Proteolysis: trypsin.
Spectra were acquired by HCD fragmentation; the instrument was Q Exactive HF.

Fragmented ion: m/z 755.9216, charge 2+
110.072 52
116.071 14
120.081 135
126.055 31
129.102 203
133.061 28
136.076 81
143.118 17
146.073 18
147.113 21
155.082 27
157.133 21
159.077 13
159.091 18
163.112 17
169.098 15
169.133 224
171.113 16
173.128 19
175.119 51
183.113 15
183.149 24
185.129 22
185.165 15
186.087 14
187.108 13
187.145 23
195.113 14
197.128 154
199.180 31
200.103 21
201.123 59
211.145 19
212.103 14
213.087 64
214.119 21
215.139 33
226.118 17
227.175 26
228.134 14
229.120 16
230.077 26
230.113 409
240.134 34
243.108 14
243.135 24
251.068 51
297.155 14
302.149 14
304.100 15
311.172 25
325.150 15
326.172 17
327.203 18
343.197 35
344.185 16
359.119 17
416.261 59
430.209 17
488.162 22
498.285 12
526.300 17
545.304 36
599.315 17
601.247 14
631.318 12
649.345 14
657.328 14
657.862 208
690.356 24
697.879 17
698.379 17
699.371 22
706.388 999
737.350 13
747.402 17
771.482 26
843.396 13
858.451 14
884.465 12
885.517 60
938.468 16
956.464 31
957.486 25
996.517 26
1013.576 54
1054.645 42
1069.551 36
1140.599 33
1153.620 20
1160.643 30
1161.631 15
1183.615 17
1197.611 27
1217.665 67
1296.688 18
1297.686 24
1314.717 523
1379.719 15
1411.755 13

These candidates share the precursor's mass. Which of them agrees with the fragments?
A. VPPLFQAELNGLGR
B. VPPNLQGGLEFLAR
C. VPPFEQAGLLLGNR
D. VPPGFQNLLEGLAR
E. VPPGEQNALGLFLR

D, i.e. VPPGFQNLLEGLAR.

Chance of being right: 0.99
Fragment assignments: F immonium = 120.081 | internal GL-CO = 143.118 | internal PG = 155.082 | internal LA-CO = 157.133 | a(2) = 169.133 | internal GL = 171.113 | y(1) = 175.119 | internal LA = 185.129 | internal PP = 195.113 | b(2) = 197.128 | internal LL-CO = 199.180 | internal LE-CO = 215.139 | internal LL = 227.175 | internal NL = 228.134 | internal QN = 243.108 | internal LE = 243.135 | internal PGF = 302.149 | y(4) = 416.261 | internal PGFQ = 430.209 | y(9)-H2O++ = 498.285 | y(5) = 545.304 | y(12)-NH3++ = 649.345 | y(12)++ = 657.862 | y(13)-NH3++ = 697.879 | y(13)-NH3++ isotope = 698.379 | y(13)++ = 706.388 | precursor-NH3++ = 747.402 | y(8) = 885.517 | y(9) = 1013.576 | y(10) = 1160.643 | y(11) = 1217.665 | y(12)-NH3 = 1297.686 | y(12) = 1314.717